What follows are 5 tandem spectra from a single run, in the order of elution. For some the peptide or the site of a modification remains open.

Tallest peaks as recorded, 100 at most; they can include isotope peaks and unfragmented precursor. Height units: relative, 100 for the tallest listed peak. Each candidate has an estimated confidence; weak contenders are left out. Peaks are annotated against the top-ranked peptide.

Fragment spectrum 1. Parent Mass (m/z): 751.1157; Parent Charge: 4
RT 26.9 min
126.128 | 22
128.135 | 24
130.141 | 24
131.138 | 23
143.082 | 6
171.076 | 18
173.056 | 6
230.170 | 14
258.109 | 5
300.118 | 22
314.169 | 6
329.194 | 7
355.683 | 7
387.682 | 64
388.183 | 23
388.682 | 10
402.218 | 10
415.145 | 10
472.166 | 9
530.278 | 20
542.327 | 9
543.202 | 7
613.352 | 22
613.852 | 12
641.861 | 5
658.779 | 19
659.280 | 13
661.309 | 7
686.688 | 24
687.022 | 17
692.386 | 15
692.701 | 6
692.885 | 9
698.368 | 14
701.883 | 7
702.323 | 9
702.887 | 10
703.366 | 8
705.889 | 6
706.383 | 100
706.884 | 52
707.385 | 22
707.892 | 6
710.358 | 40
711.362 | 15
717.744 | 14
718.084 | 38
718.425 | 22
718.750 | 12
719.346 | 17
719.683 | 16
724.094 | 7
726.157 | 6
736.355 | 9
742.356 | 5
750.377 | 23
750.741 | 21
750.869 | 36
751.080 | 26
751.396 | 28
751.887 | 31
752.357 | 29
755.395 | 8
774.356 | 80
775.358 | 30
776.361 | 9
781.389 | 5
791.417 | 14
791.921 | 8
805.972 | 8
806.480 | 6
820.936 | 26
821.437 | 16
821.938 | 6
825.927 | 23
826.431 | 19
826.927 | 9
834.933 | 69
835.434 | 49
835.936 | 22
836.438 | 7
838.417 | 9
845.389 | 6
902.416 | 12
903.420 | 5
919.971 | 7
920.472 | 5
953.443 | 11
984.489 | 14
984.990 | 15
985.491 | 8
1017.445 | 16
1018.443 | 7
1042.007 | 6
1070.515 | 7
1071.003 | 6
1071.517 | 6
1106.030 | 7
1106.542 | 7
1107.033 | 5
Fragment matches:
- y3+, 329.194
- b2+, 402.218
- b4+, 530.278
- b6+, 698.368
- b7+, 755.395
- b9++, 613.352
- b10++, 641.861
- b11++, 706.383
- whole tag, 230.170
- tag reporter, 126.128
- tag reporter, 128.135
- tag reporter, 130.141
- tag reporter, 131.138
- b9++ 13C, 613.852
- b11++ 13C, 706.884
- b11++ 13C2, 707.385
- b11++ 13C3, 707.892
Proposed peptides:
1) [+229.1629]-GDAGPAGP[+15.9949]K[+229.1629]GEPGS[+79.9663]PGENGAPGQMGPR isolated at M+2 [very weak, 30%]
2) [+229.1629]-GDAGPAGPK[+229.1629]GEPGS[+79.9663]PGENGAPGQM[+15.9949]GPR isolated at M+2 [very weak, 10%]
3) none of these [weak, 60%]
The doubt is over which residue is modified.

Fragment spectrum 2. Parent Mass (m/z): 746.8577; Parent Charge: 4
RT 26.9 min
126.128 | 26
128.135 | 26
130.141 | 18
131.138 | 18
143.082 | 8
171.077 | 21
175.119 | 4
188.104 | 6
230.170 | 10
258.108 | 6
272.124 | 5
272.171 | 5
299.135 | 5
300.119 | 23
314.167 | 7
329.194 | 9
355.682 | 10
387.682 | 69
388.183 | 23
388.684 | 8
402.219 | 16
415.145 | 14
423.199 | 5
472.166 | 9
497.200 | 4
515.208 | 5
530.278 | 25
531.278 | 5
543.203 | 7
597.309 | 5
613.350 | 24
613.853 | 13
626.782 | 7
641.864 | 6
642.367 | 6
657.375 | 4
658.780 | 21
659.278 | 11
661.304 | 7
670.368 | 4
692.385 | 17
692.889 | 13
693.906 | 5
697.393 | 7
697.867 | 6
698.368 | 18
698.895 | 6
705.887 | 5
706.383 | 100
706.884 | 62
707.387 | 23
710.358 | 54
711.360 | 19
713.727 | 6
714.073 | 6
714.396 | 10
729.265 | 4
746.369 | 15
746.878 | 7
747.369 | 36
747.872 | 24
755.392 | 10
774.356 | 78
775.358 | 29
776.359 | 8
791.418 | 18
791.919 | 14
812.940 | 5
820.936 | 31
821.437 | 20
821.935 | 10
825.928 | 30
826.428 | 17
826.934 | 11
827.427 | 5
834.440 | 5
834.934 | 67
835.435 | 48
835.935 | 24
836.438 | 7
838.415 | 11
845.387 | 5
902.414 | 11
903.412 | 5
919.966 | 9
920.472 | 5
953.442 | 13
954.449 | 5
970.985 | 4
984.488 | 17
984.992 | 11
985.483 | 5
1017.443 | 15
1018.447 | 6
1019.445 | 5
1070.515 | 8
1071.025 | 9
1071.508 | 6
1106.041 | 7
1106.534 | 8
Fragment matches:
- y1+, 175.119
- y2+, 272.171
- y3+, 329.194
- b2+, 402.219
- b4+, 530.278
- b6+, 698.368
- b7+, 755.392
- a6+, 670.368
- whole tag, 230.170
- tag reporter, 126.128
- tag reporter, 128.135
- tag reporter, 130.141
- tag reporter, 131.138
- b4+ 13C, 531.278
Proposed peptides:
1) [+229.1629]-GDAGPAGPK[+229.1629]GEPGS[+79.9663]PGEN[+0.9840]GAPGQMGPR [very weak, 35%]
2) [+229.1629]-GDAGPAGPK[+229.1629]GEPGS[+79.9663]PGENGAPGQMGPR isolated at M+1 [very weak, 35%]
3) none of these [very weak, 30%]
Deamidation and a 13C precursor both add about 1 Da.

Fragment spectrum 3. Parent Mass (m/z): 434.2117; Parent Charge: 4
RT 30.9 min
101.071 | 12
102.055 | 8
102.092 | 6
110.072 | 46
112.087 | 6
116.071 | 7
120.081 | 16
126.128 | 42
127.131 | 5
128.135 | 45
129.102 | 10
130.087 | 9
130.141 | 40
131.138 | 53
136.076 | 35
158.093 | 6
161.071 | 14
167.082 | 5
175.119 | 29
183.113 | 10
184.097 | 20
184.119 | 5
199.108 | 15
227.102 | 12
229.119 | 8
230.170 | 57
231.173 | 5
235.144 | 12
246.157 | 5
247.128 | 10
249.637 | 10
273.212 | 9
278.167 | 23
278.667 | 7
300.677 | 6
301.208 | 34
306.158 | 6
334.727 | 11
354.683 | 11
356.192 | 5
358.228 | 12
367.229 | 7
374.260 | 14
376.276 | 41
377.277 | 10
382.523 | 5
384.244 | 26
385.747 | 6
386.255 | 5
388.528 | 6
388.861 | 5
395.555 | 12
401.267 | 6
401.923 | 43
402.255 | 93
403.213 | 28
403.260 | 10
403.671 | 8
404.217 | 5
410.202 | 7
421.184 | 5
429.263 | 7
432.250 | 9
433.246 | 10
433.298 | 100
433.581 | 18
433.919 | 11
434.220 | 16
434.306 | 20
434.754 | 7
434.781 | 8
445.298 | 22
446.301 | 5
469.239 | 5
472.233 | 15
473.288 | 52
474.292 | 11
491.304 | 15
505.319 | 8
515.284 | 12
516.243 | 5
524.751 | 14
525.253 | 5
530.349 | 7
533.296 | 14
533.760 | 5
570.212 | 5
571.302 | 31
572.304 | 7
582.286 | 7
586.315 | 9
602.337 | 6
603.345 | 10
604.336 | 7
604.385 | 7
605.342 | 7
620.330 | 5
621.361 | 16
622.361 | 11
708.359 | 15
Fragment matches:
- y1+, 175.119
- y2+, 306.158
- y3+, 403.213
- y4+, 570.212
- y6++, 403.671
- y10+++, 421.184
- b1+, 301.208
- b2+, 402.255
- b3+, 473.288
- y1-NH3+, 158.093
- y4-H3PO4+, 472.233
- y5-H3PO4+, 571.302
- y6-H3PO4+, 708.359
- y6-H3PO4++, 354.683
- y8-H3PO4++, 469.239
- y9-H3PO4++, 533.760
- y10-H3PO4++, 582.286
- b2-H2O+, 384.244
- a1+, 273.212
- a2+, 374.260
- a3+, 445.298
- internal PQ[+0.9840]-CO, 199.108
- internal PQ[+0.9840], 227.102
- Q immonium, 101.071
- H immonium, 110.072
- R-NH3 immonium, 112.087
- whole tag, 230.170
- tag reporter, 126.128
- tag reporter, 127.131
- tag reporter, 128.135
- tag reporter, 130.141
- tag reporter, 131.138
- whole tag 13C, 231.173
- b2+ 13C, 403.260
- y3+ 13C, 404.217
- a3+ 13C, 446.301
- b3+ 13C, 474.292
- y5-H3PO4+ 13C, 572.304
Proposed peptides:
1) [+229.1629]-ATAPQ[+0.9840]TQHVS[+79.9663]PMR [moderate, 65%]
2) [+229.1629]-ATAPQTQHVS[+79.9663]PMR isolated at M+1 [very weak, 15%]
3) [+229.1629]-ATAPQTQ[+0.9840]HVS[+79.9663]PMR [very weak, 5%]
Deamidation and a 13C precursor both add about 1 Da.
Source protein: Elongation factor 1-delta (Eef1d, P57776)

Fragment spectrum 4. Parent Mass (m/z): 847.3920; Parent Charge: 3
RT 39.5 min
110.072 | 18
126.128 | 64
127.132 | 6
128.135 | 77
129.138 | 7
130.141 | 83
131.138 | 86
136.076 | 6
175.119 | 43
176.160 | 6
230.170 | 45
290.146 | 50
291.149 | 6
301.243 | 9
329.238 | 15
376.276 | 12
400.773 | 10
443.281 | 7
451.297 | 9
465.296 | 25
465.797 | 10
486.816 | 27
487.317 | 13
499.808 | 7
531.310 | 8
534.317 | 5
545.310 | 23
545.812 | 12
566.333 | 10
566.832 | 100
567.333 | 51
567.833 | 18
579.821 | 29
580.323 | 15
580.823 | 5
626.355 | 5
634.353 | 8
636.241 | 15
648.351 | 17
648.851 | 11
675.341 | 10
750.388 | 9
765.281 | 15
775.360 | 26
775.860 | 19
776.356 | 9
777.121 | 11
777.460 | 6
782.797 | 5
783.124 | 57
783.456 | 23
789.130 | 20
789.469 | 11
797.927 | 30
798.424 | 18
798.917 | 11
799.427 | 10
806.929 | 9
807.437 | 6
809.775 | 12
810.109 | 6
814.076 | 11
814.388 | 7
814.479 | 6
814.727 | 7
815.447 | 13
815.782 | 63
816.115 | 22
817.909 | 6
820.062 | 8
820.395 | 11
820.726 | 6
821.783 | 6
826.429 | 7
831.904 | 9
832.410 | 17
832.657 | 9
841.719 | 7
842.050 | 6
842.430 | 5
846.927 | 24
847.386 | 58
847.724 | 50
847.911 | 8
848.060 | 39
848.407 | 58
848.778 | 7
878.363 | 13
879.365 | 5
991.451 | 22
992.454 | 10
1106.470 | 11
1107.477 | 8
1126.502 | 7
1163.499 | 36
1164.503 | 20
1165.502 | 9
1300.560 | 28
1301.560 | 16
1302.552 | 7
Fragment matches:
- y1+, 175.119
- y2+, 290.146
- y5+, 636.241
- y6+, 765.281
- y7+, 878.363
- y8+, 991.451
- y9+, 1106.470
- y10+, 1163.499
- y11+, 1300.560
- b1+, 329.238
- b2+, 443.281
- b3++, 400.773
- b4++, 465.296
- b5++, 545.310
- b9++, 775.360
- b10++, 831.904
- a1+, 301.243
- precursor-NH3+++, 841.719
- precursor+++, 847.386
- H immonium, 110.072
- whole tag, 230.170
- tag reporter, 126.128
- tag reporter, 127.132
- tag reporter, 128.135
- tag reporter, 129.138
- tag reporter, 130.141
- tag reporter, 131.138
- y2+ 13C, 291.149
- b4++ 13C, 465.797
- b5++ 13C, 545.812
- b9++ 13C, 775.860
- b9++ 13C2, 776.356
- precursor-NH3+++ 13C, 842.050
- precursor+++ 13C, 847.724
- precursor+++ 13C2, 848.060
- y7+ 13C, 879.365
- y8+ 13C, 992.454
- y9+ 13C, 1107.477
- y10+ 13C, 1164.503
- y10+ 13C2, 1165.502
- y11+ 13C, 1301.560
Proposed peptides:
1) [+229.1629]-VNK[+229.1629]EC[+57.0215]C[+47.9847]HGDLLEC[+57.0215]ADDR [strong, 90%]
Intensity explained: 52%; Source protein: Albumin (Alb, P07724)

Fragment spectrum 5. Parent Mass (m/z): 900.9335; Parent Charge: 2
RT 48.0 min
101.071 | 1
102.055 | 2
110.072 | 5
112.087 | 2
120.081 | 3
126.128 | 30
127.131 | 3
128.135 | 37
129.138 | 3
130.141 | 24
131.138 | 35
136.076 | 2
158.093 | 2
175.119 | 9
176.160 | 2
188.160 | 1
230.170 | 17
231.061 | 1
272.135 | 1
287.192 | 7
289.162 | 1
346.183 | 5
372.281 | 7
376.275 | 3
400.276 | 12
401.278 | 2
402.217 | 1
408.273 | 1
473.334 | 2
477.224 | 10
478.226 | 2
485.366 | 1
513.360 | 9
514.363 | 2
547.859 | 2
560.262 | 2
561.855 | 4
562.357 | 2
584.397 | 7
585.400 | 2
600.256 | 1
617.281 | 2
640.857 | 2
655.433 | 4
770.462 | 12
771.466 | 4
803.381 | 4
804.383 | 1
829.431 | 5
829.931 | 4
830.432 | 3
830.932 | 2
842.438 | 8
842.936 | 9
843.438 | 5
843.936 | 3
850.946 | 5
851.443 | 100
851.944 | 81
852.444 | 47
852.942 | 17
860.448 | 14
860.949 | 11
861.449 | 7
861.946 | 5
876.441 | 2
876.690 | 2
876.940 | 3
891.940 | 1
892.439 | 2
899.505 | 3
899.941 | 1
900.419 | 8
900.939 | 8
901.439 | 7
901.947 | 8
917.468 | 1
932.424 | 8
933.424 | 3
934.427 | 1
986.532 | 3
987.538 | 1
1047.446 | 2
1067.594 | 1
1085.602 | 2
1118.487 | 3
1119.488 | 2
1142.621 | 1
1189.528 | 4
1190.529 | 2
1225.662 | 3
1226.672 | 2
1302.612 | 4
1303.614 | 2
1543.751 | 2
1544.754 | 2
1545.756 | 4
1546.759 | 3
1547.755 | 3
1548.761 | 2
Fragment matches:
- y1+, 175.119
- y2+, 289.162
- y3+, 346.183
- y4+, 477.224
- b1+, 287.192
- b2+, 400.276
- b3+, 513.360
- b4+, 584.397
- b5+, 655.433
- b6+, 770.462
- b8+, 986.532
- b9+, 1085.602
- b10+, 1142.621
- y1-NH3+, 158.093
- y2-NH3+, 272.135
- y5-H3PO4+, 560.262
- y6-H3PO4+, 617.281
- y8-H3PO4+, 803.381
- y9-H3PO4+, 932.424
- y10-H3PO4+, 1047.446
- y11-H3PO4+, 1118.487
- y12-H3PO4+, 1189.528
- y13-H3PO4+, 1302.612
- b9-H2O+, 1067.594
- b11-H3PO4+, 1225.662
- a2+, 372.281
- a3+, 485.366
- precursor-H3PO4++, 851.443
- E immonium, 102.055
- R-NH3 immonium, 112.087
- whole tag, 230.170
- tag reporter, 126.128
- tag reporter, 127.131
- tag reporter, 128.135
- tag reporter, 129.138
- tag reporter, 130.141
- tag reporter, 131.138
- b2+ 13C, 401.278
- y4+ 13C, 478.226
- b3+ 13C, 514.363
- b4+ 13C, 585.400
- b6+ 13C, 771.466
- y8-H3PO4+ 13C, 804.383
- precursor-H3PO4++ 13C, 851.944
- precursor-H3PO4++ 13C2, 852.444
- precursor-H3PO4++ 13C3, 852.942
- y9-H3PO4+ 13C, 933.424
- y9-H3PO4+ 13C2, 934.427
- b8+ 13C, 987.538
- y11-H3PO4+ 13C, 1119.488
- y12-H3PO4+ 13C, 1190.529
- b11-H3PO4+ 13C, 1226.672
- y13-H3PO4+ 13C, 1303.614
Proposed peptides:
1) [+229.1629]-GILAADESVGT[+79.9663]MGNR isolated at M+1 [very strong, 99%]
Intensity explained: 75%; Source protein: Fructose-bisphosphate aldolase B (Aldob, Q91Y97)

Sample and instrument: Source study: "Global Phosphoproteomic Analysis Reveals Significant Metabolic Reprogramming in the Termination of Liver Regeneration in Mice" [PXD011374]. The sample was taken from Mus musculus. Proteins were digested with trypsin. Fragmentation was carried out by HCD, with Q Exactive Plus as the instrument.